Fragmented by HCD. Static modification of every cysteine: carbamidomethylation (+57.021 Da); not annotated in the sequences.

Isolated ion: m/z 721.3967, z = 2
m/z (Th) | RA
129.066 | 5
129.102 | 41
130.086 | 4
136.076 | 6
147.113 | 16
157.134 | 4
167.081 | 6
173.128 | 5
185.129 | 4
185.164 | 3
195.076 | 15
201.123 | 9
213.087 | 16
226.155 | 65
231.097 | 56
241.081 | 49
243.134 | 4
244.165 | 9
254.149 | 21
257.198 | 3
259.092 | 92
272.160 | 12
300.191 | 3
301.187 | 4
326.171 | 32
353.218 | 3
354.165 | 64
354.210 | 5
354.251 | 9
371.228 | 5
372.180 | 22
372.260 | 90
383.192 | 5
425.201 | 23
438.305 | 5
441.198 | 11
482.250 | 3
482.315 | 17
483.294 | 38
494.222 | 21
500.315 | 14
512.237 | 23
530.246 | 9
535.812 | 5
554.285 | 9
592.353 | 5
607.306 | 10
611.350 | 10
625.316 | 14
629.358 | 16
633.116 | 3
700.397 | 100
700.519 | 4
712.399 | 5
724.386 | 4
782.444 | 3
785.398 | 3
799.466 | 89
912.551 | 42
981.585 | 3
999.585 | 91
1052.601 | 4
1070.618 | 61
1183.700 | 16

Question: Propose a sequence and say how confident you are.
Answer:
1) EEIASLVAEQPKK (confidence 99%)

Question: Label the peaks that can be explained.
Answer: y1-H2O at 129.102 | y1-NH3 at 130.086 | y1 at 147.113 | int IA-CO at 157.134 | int SL-CO at 173.128 | int IA at 185.129 | int SL at 201.123 | int PK at 226.155 | a2 at 231.097 | b2-H2O at 241.081 | int EI at 243.134 | int IAS-H2O at 254.149 | y2-H2O at 257.198 | b2 at 259.092 | int IAS at 272.160 | int SLV at 300.191 | b3-H2O at 354.165 | int QPK at 354.210 | y3-H2O at 354.251 | int ASLV at 371.228 | b3 at 372.180 | y3 at 372.260 | b4-H2O at 425.201 | y4-NH3 at 483.294 | y4 at 500.315 | b5-H2O at 512.237 | b5 at 530.246 | y10^2 at 535.812 | y11^2 at 592.353 | y5-H2O at 611.350 | b6-H2O at 625.316 | y5 at 629.358 | y6 at 700.397 | precursor-H2O^2 at 712.399 | b7-H2O at 724.386 | y7-NH3 at 782.444 | y7 at 799.466 | y8 at 912.551 | y9 at 999.585 | y10-H2O at 1052.601 | y10 at 1070.618 | y11 at 1183.700

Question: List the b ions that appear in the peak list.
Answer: b2, b3 and b5.